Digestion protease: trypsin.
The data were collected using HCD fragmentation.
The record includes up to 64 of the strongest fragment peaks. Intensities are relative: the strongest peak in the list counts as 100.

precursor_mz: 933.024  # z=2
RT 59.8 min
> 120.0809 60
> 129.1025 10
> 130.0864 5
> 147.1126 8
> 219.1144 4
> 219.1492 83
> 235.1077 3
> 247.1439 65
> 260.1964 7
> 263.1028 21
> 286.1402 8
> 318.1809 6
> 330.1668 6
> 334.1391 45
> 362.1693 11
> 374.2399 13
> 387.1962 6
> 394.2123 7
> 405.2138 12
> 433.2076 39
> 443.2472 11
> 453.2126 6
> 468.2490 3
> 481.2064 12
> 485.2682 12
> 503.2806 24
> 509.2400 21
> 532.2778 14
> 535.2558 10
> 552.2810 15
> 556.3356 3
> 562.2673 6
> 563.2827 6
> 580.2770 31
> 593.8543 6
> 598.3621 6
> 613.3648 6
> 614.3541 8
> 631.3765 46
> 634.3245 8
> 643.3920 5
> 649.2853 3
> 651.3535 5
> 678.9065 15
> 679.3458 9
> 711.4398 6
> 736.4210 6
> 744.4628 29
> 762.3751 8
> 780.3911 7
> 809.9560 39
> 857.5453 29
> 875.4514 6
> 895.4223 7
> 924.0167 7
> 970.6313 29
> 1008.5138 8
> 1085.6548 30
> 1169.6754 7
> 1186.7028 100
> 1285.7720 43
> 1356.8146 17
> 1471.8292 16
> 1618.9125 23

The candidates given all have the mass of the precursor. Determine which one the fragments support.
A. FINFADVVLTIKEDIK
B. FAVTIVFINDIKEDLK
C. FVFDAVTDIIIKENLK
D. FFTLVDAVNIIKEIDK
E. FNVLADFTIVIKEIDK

C, peptide FVFDAVTDIIIKENLK. Count of matched b and y ions: 2 for A, 5 for B, 27 for C, 1 for D and 1 for E.

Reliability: confident, 99%
Fragment annotation: 120.0809 (imm F), 129.1025 (y1-H2O), 130.0864 (y1-NH3), 147.1126 (y1), 219.1492 (a2), 235.1077 (internal-FD-CO), 247.1439 (b2), 260.1964 (y2), 263.1028 (internal-FD), 286.1402 (internal-DAV), 330.1668 (internal-TDI), 334.1391 (internal-FDA), 362.1693 (internal-VFD), 374.2399 (y3), 394.2123 (b3), 433.2076 (internal-VFDA), 443.2472 (internal-TDII), 485.2682 (y4-H2O), 503.2806 (y4), 509.2400 (b4), 552.2810 (a5), 562.2673 (b5-H2O), 580.2770 (b5), 593.8543 (y10++), 613.3648 (y5-H2O), 614.3541 (y5-NH3), 631.3765 (y5), 643.3920 (y11++), 651.3535 (a6), 678.9065 (y12++), 679.3458 (b6), 736.4210 (y13++), 744.4628 (y6), 762.3751 (b7-H2O), 780.3911 (b7), 809.9560 (y14++), 857.5453 (y7), 895.4223 (b8), 924.0167 (parent-H2O++), 970.6313 (y8), 1008.5138 (b9), 1085.6548 (y9), 1169.6754 (y10-NH3), 1186.7028 (y10), 1285.7720 (y11), 1356.8146 (y12), 1471.8292 (y13), 1618.9125 (y14)